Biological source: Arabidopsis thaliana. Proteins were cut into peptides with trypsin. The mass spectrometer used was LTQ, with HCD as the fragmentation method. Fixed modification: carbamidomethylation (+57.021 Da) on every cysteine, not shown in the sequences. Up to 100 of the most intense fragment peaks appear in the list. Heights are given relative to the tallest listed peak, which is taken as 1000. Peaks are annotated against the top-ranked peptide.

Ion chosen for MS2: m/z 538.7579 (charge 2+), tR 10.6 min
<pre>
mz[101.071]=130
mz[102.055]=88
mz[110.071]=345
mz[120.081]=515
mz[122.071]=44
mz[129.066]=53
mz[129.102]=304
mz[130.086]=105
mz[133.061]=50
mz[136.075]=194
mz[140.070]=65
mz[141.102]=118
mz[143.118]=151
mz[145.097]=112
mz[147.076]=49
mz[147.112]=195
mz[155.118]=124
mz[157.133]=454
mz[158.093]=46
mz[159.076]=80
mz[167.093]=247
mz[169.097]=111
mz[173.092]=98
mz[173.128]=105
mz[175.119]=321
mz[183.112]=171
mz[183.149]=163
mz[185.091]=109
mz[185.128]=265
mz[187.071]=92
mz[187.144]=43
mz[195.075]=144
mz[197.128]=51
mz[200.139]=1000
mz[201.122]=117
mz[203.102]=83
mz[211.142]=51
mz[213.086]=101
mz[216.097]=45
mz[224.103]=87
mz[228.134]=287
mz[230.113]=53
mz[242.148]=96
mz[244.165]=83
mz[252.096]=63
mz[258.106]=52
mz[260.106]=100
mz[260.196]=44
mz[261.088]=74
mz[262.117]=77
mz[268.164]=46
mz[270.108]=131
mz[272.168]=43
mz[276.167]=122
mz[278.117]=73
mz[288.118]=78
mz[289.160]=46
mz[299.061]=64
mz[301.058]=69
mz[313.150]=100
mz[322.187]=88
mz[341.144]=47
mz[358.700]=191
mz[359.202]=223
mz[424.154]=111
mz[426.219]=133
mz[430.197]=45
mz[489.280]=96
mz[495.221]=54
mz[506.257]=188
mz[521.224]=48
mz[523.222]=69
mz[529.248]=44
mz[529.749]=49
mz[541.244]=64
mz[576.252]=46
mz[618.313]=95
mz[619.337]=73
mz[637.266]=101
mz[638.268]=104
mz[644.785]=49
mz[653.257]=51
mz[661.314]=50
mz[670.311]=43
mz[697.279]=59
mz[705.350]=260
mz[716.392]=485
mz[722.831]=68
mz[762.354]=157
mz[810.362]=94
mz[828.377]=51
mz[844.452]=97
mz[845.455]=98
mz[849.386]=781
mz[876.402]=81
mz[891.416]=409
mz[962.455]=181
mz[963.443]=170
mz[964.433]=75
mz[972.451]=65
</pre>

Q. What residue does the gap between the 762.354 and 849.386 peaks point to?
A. Taking the difference yields 87.032, in agreement with serine (S), residue mass 87.032.

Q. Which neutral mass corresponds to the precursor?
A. With 1.00728 as the proton mass, (m/z − 1.00728) × 2 = 1075.501 Da.

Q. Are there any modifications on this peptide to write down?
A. The answer is no.

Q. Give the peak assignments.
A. y1 at 175.119 | y2 at 272.168 | y3 at 359.202 | y7 at 762.354 | y8 at 849.386 | b2 at 228.134 | y1-17 at 158.093 | a2 at 200.139 | p-18^2+ at 529.749 | internal QSP at 313.150 | immonium Q at 101.071

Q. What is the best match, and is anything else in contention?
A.
1) NISGSMQSPR (fairly high, 90%)
Probably mixed in: LAGESESNLR/2 at m/z 538.27, with b2 at 185.128 | b3 at 242.148 | y4 at 489.280 | y6 at 705.350 | y8 at 891.416 | y9 at 962.455